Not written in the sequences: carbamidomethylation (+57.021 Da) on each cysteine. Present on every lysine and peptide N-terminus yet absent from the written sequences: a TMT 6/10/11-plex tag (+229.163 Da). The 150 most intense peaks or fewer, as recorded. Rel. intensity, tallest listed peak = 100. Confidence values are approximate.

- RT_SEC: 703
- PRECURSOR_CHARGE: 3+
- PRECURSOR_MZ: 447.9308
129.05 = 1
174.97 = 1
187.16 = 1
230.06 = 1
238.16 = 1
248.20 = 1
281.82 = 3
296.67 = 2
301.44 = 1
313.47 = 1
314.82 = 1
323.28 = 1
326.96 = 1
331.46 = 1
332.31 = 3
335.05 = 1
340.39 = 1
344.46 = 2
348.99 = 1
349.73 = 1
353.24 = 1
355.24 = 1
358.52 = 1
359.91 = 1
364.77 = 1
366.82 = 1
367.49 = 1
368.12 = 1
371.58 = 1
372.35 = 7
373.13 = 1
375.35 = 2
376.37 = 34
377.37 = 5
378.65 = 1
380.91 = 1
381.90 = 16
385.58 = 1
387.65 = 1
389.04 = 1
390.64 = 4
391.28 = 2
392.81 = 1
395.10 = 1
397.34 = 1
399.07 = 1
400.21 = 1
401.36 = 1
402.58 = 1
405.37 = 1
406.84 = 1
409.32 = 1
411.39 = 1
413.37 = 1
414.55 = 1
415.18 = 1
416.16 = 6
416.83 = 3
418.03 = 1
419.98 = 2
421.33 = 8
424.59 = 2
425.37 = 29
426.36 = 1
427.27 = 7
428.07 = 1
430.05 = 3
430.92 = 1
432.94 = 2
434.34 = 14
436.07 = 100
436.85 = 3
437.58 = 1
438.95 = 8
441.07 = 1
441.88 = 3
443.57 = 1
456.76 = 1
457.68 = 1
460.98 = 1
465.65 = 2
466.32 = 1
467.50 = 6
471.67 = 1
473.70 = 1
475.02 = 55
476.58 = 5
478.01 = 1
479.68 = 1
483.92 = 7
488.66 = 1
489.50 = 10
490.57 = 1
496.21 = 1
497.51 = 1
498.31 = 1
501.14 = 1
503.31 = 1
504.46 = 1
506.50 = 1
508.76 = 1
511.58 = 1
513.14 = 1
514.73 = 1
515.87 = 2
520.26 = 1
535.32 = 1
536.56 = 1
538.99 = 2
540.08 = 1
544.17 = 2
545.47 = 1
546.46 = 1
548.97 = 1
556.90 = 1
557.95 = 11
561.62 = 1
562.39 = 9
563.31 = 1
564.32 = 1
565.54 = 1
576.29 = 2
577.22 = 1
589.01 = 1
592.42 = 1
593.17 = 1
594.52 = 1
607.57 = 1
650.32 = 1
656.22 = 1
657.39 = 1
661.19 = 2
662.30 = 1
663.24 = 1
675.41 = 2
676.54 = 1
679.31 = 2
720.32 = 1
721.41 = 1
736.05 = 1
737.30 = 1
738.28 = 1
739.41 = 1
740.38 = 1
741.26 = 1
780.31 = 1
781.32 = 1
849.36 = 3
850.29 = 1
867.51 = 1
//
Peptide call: SFQSTSVK (confidence 98%)
Precursor error: +0.0 ppm; Intensity explained: 60%; Cleavages seen: 4 of 7; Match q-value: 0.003; Protein match: LIM domain and actin-binding protein 1 (LIMA1, Q9UHB6); Taxon: Homo sapiens; Cleavage: one end was not made by the enzyme
What each peak is:
436.07,a2
475.02,b7-H2O(2+) or y2
376.37,y1
425.37,b6-H2O(2+)
381.90,b5-H2O(2+)
434.34,b6(2+)
562.39,y3
483.92,b7(2+)
377.37,y1 iso1
390.64,b5(2+)
281.82,y3(2+)
849.36,b6-H2O
332.31,y4(2+)
563.31,y3 iso1
850.29,b6-H2O iso1

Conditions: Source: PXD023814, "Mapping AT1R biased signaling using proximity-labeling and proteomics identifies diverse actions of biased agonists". Source organism: Homo sapiens. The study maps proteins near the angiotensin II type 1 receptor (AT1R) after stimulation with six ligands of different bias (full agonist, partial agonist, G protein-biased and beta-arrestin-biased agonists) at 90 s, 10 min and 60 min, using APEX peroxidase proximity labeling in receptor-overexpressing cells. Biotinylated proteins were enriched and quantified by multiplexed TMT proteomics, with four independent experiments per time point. Experimental condition: material: cells (streptavidin-enriched proximity-labeled proteins); genotype: doxycycline-inducible AT1R-APEX overexpression; extract: biotin-streptavidin enrichment; method: TMT multiplexed labeling, Orbitrap. For digestion, trypsin was used. Fragmentation used: CID. MS2 resolution: low (0.5 m/z tolerance).